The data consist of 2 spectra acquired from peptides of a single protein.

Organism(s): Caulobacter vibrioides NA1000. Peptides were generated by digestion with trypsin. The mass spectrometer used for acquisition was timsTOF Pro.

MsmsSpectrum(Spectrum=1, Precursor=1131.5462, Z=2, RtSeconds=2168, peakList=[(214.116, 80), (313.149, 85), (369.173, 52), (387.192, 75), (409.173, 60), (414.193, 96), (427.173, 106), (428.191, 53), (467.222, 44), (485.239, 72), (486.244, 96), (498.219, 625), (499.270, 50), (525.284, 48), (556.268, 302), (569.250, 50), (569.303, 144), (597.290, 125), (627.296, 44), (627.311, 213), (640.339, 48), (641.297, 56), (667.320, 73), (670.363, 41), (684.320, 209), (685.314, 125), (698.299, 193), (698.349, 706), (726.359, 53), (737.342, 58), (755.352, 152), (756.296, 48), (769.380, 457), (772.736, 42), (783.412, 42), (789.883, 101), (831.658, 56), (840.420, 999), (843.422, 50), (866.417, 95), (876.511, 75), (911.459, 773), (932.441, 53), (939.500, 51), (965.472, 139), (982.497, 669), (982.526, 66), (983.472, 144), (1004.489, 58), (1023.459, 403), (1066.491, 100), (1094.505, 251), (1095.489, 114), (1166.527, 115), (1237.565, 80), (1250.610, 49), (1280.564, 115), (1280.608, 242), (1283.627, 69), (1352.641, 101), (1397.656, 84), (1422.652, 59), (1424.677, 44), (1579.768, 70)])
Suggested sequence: AAAAEAAAAAAAAPAVEEAPAEEAPA
Est. probability: 0.99
Marked peaks: 840.42 is b11+ | 911.46 is b12+ | 698.35 is b9+ | 982.50 is b13+ | 498.22 is y5-H2O+ | 769.38 is b10+ | 556.27 is b7+ | 1094.51 is y11-H2O+ | 1280.61 is y13+ | 627.31 is b8+ | 684.32 is y7+ | 755.35 is y8+ | 597.29 is internal PAVEEA | 414.19 is b5+ | 214.12 is b3+ | 387.19 is y4+ | 485.24 is b6+ | 1422.65 is y15+ | 737.34 is y8-H2O+ | 369.17 is y4-H2O+ | 569.25 is y6-H2O+ | 467.22 is b6-H2O+

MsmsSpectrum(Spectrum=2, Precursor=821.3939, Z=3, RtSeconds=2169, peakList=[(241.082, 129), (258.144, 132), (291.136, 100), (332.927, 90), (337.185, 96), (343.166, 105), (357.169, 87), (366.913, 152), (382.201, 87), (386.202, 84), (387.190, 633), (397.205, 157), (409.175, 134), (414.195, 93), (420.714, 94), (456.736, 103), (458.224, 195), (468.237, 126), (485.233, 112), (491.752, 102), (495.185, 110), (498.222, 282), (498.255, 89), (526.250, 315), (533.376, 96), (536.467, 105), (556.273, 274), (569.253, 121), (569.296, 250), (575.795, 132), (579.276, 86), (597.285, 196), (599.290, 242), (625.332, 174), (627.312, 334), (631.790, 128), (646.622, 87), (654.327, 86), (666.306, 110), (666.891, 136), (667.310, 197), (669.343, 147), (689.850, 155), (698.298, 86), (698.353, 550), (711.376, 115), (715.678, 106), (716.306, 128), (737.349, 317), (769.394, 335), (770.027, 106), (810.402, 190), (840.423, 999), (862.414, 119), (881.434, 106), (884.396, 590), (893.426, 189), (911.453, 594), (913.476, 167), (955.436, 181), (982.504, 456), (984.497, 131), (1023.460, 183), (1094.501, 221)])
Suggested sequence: AAAAEAAAAAAAAPAVEEAPAEEAPAAE
Est. probability: 0.99
Marked peaks: 840.42 is b11+ | 387.19 is y4+ | 911.45 is b12+ | 884.40 is y9+ | 698.35 is b9+ | 982.50 is b13+ | 769.39 is b10+ | 627.31 is b8+ | 526.25 is internal PAVEE | 498.22 is internal PAEEA | 556.27 is b7+ | 597.29 is internal PAVEEA | 458.22 is y5+ | 955.44 is y10+ | 397.21 is internal PAVE | 716.31 is y7+ | 569.25 is y6-H2O+ | 485.23 is b6+ | 414.20 is b5+ | 698.30 is y7-H2O+ | 386.20 is a5+

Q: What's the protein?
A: Small ribosomal subunit protein bS16 (rpsP, B8GVS9).

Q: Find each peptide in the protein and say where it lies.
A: AAAAEAAAAAAAAPAVEEAPAEEAPA (129-154), AAAAEAAAAAAAAPAVEEAPAEEAPAAE (129-156).

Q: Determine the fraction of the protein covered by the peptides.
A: Sequence coverage is 17% (28 of 165 residues).